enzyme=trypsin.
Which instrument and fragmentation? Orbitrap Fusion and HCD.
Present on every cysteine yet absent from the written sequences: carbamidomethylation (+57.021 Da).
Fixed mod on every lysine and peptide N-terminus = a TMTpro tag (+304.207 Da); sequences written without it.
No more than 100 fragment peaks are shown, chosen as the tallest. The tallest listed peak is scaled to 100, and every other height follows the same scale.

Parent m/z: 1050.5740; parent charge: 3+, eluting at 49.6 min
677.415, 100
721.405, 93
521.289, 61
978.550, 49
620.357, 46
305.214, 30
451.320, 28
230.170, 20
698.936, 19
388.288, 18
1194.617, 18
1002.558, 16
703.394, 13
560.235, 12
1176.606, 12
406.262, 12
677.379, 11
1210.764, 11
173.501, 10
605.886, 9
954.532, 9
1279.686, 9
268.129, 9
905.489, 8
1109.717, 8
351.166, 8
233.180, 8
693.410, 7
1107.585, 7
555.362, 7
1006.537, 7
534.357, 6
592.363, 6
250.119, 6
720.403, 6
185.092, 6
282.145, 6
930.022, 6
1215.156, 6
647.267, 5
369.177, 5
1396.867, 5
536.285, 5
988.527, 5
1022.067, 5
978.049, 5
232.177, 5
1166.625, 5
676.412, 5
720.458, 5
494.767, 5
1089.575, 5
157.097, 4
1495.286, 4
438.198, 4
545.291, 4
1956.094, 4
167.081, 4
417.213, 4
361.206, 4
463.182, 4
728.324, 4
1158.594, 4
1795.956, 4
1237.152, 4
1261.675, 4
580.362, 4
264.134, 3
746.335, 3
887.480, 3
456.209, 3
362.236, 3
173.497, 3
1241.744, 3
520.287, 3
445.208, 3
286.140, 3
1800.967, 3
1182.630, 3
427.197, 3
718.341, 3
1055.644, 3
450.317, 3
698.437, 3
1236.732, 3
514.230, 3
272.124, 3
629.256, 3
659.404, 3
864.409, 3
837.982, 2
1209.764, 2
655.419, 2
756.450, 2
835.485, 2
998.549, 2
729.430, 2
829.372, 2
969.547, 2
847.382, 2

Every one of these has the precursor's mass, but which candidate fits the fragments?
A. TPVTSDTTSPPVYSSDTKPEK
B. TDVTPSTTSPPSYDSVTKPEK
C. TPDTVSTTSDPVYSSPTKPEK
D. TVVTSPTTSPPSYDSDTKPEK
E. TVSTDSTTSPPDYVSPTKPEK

Final answer: B, TDVTPSTTSPPSYDSVTKPEK. Totals of matched b and y ions: 17 for A, 27 for B, 17 for C, 9 for D and 12 for E.

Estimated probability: 0.99
Fragment assignments:
157.097 → int(PS-CO)
167.081 → int(PS-H2O)
185.092 → int(PS)
264.134 → int(SPP-H2O)
268.129 → int(TPS-H2O)
282.145 → int(SPP)
286.140 → int(TPS)
305.214 → tag ion
369.177 → int(SPPS)
406.262 → b1
445.208 → int(PPSY)
451.320 → y1
463.182 → int(PSYD)
521.289 → b2
534.357 → int(TK)
555.362 → y4++
560.235 → int(PPSYD)
580.362 → y2
592.363 → a3
605.886 → y5++
620.357 → b3
647.267 → int(PPSYDS)
655.419 → y6++
659.404 → y3-H2O
677.415 → y3
693.410 → a4
698.936 → y7++
703.394 → b4-H2O
720.458 → int(SVTK)
721.405 → b4
756.450 → y8++
837.982 → y9++
887.480 → b6-H2O
905.489 → b6
930.022 → y11++
969.547 → y12-H2O++
978.550 → y12++
988.527 → b7-H2O
1006.537 → b7
1022.067 → y13++
1089.575 → b8-H2O
1107.585 → b8
1109.717 → y4
1166.625 → y16++
1176.606 → b9-H2O
1194.617 → b9
1210.764 → y5
1215.156 → y17++
1237.152 → b18++
1396.867 → y7
1956.094 → y12